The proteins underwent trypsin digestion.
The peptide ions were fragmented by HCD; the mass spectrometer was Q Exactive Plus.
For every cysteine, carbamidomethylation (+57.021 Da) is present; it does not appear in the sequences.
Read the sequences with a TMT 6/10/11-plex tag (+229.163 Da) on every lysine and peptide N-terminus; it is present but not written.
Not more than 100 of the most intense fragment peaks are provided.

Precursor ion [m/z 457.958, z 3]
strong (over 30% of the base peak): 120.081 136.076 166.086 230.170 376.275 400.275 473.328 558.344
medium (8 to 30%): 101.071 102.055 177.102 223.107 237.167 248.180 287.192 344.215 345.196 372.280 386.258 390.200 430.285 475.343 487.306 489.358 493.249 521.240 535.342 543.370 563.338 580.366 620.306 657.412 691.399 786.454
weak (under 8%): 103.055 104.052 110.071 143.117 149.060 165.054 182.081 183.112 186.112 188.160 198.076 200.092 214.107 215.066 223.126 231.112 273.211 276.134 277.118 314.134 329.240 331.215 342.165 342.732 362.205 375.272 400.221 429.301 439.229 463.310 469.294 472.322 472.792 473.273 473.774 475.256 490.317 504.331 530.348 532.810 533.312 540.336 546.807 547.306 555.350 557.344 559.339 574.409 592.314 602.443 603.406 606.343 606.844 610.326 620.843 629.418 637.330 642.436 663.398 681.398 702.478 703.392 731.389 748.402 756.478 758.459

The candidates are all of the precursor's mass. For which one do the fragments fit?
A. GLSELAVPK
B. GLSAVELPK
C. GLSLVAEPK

Answer: B
Compare the matched b and y ions: 6 for A, 9 for B and 6 for C.

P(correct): 99%
Fragment matches: 102.055: Imm-E; 230.170: whole tag; 237.167: y2++; 287.192: b1+; 372.280: a2+; 376.275: y1+; 400.275: b2+; 469.294: b3-H2O+; 473.328: y2+; 487.306: b3+; 530.348: a4+; 540.336: b4-H2O+; 558.344: b4+; 629.418: a5+; 657.412: b5+; 758.459: a6+; 786.454: b6+